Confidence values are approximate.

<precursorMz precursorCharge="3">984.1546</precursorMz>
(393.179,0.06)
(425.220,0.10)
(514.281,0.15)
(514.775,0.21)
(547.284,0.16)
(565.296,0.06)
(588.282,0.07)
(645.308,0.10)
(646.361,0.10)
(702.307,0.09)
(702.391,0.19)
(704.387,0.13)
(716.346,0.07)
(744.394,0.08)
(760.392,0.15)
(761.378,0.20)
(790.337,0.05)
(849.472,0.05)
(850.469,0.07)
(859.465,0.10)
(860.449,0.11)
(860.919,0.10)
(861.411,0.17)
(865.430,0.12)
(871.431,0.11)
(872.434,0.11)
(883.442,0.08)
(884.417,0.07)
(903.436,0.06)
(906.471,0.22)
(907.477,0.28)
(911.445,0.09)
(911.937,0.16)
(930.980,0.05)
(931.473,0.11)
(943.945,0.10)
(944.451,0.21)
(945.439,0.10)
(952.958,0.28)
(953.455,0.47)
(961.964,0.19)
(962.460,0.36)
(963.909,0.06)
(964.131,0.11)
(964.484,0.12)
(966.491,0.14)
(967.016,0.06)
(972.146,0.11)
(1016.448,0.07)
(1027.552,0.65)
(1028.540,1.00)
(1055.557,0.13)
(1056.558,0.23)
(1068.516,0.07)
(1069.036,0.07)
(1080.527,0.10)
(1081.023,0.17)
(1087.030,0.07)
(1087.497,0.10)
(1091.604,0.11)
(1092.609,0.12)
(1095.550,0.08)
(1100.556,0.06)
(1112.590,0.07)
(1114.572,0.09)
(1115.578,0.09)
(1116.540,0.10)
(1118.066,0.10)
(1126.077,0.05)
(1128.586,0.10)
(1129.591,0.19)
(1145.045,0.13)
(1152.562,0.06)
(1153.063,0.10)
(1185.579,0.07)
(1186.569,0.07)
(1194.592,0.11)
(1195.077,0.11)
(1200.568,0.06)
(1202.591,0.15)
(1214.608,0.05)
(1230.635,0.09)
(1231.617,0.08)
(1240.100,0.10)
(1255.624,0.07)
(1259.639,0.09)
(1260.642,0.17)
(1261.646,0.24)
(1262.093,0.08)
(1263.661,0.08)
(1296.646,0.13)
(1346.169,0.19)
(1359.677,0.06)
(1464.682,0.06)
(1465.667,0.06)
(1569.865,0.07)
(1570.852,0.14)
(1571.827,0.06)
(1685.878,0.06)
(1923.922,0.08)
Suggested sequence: MQVLDQ[Deamidated]VEQLFMKETTPAVN[Deamidated]VGDTVR [fair, 80%]; alternatively MQVLDQVEQ[Deamidated]LFMKETTPAVN[Deamidated]VGDTVR [speculative, 15%]
Observed mass: 2949.442 Da
Fragment matches (best match):
y10: 1028.540
b16-NH3^2+: 953.455
b16^2+ iso1: 962.460
b16-H2O^2+: 952.958
y10^2+: 514.775
b8: 944.451
y7: 761.378
y24^2+: 1346.169
y11: 1129.591
b16^2+: 961.964
y5: 547.284
b21^2+: 1202.591
y23^2+: 1296.646
y9: 931.473
y8: 860.449
b14^2+: 860.919
b20^2+: 1153.063
y20^2+: 1118.066
y22^2+: 1240.100
y6: 646.361
y12: 1230.635
b15^2+: 911.445
y16^2+: 883.442
b19^2+: 1095.550
y14^2+: 744.394
b10: 1185.579
b19-NH3^2+: 1087.030
y19^2+: 1068.516
y11^2+: 565.296
y13: 1359.677
y17-H2O^2+: 930.980

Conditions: Protease used: trypsin. Peptides were fragmented with CID and the spectra were recorded on LTQ Orbitrap Velos.